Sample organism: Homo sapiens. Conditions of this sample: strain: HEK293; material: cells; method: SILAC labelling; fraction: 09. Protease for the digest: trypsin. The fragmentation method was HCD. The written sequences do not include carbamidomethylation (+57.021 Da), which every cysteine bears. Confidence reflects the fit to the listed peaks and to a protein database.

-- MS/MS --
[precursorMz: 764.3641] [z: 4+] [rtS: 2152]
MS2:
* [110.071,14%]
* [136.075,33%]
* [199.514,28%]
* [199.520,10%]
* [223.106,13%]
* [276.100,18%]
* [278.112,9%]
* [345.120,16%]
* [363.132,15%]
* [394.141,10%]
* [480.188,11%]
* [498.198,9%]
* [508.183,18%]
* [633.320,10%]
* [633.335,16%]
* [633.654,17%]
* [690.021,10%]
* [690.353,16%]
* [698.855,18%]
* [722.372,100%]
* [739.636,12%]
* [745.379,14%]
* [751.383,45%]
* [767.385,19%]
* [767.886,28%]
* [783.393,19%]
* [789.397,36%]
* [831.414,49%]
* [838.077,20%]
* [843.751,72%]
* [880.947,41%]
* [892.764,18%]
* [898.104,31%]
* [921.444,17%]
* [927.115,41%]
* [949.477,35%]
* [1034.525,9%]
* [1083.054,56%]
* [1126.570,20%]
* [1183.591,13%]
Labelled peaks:
110.071	imm. H
136.075	imm. Y
276.100	b3+
278.112	internal YN
345.120	b4-H2O+
363.132	b4+
508.183	b5-H2O+
633.320	y17+++
633.335	y12++
633.654	y17+++ isotope
690.021	y19+++
690.353	y19+++ isotope
698.855	y13++
722.372	y20+++
751.383	y21+++
767.385	y14++
767.886	y14++ isotope
789.397	y22+++
831.414	y15++
843.751	y23+++
880.947	y16++
898.104	y24+++
927.115	y25+++
949.477	y17++
1034.525	y19++
1083.054	y20++
1126.570	y21++
1183.591	y22++
Proposed sequence: AGM(ox)SYYNSPGLHVQHMGTSHGITRPSPR - 90%
Mods: oxidation on M3
Molecular formula: C130H200N42O40S2
Calculated monoisotopic mass: 3053.4348 Da
Mass error: -2.5 ppm
From protein: Coiled-coil domain-containing protein 6 (CCDC6, Q16204)
Taxon: Homo sapiens
Neutral mass: 3053.427 Da